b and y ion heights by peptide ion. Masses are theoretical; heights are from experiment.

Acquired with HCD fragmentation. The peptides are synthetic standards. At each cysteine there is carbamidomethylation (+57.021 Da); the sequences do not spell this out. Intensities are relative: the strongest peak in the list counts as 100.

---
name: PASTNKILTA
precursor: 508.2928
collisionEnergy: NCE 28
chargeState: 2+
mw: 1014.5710
x: [169.0972,191.1026,256.1292,300.1610,304.1867,356.7030,357.1768,413.2451,417.2708,463.7689,471.2198,545.3657,599.3148,659.4086,712.3988,760.4564,825.4828,847.4883,918.5255,926.5306]
ab: [83,100,18,1,14,21,3,36,3,43,6,3,23,12,40,13,64,80,41,4]
assignment: ["b2","y2","b3","b6²⁺","y3","b7²⁺","b4","b8²⁺","y4","b9²⁺","b5","y5","b6","y6","b7","y7","b8","y8","y9","b9"]

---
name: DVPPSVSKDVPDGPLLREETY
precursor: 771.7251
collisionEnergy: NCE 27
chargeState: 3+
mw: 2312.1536
x: [182.0812,215.1026,283.1288,405.7214,510.7717,645.3223,697.3151,810.4356,909.4677,952.9836,1001.5100,1050.0364,1077.5575,1289.6372]
ab: [38,38,25,25,25,87,12,50,25,12,100,87,38,12]
assignment: ["y1","b2","y2","b8²⁺","y8²⁺","y11²⁺","y5","b8","y16²⁺","y17²⁺","y18²⁺","y19²⁺","y9","y11"]

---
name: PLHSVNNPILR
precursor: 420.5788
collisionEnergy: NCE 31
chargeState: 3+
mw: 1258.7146
x: [175.1190,211.1441,218.1212,249.6736,267.6554,288.2030,324.6768,348.2030,381.6983,401.2871,435.2350,498.3398,534.3035,612.3828,648.3464,726.4257,762.3893]
ab: [28,7,4,32,3,40,10,14,4,33,14,100,7,8,17,7,8]
assignment: ["y1","b2","b4²⁺","y4²⁺","b5²⁺","y2","b6²⁺","b3","b7²⁺","y3","b4","y4","b5","y5","b6","y6","b7"]

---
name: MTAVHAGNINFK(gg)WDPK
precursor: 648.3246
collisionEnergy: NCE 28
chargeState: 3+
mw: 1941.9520
x: [147.1128,233.0954,244.1656,304.1326,359.1925,448.2263,467.7427,505.2478,540.2599,545.2719,611.2970,699.8510,702.3569,770.8864,782.3614,787.4097,820.4206,850.4041,855.9391,895.4454,906.4630,934.4781,1009.4884,1048.5210,1156.5568,1161.6051]
ab: [13,6,100,4,3,3,3,3,5,16,4,7,5,10,18,11,5,19,8,15,10,14,9,13,12,3]
assignment: ["y1","b2","y2","b3","y3","b9²⁺","y6²⁺","b10²⁺","b5","y4","b6","b12²⁺","y11²⁺","y12²⁺","b8","y5","y13²⁺","b14²⁺","y14²⁺","b9","y15²⁺","y6","b10","y7","b11","y8"]

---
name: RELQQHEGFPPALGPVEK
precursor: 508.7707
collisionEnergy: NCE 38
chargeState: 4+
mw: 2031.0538
x: [147.1128,236.6419,276.1554,375.2238,396.7092,405.7396,454.2660,461.2305,472.2766,489.7412,527.2936,529.2980,563.2755,611.8018,642.3821,655.3522,660.3282,695.8467,713.4192,792.4111,810.4720,921.4537,978.4752,1125.5436]
ab: [31,7,15,6,15,3,4,34,19,86,5,41,100,15,20,14,4,5,14,7,12,2,3,11]
assignment: ["y1","y4²⁺","y2","y3","b6²⁺","y8²⁺","y9²⁺","b7²⁺","y4","b8²⁺","b4","y5","b9²⁺","b10²⁺","y6","b5","b11²⁺","b12²⁺","y7","b6","y8","b7","b8","b9"]

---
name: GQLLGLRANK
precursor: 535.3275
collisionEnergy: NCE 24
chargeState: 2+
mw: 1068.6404
x: [147.1128,186.0873,261.1557,299.1714,332.1928,386.2454,412.2554,442.7874,469.2769,488.2939,506.8167,582.3610,601.3780,658.3995,738.4621,771.4835,809.4992,884.5676,923.5421]
ab: [9,89,4,80,5,11,13,52,3,11,6,2,12,100,7,72,4,47,11]
assignment: ["y1","b2","y2","b3","y3","y7²⁺","b4","y8²⁺","b5","y4","y9²⁺","b6","y5","y6","b7","y7","b8","y8","b9"]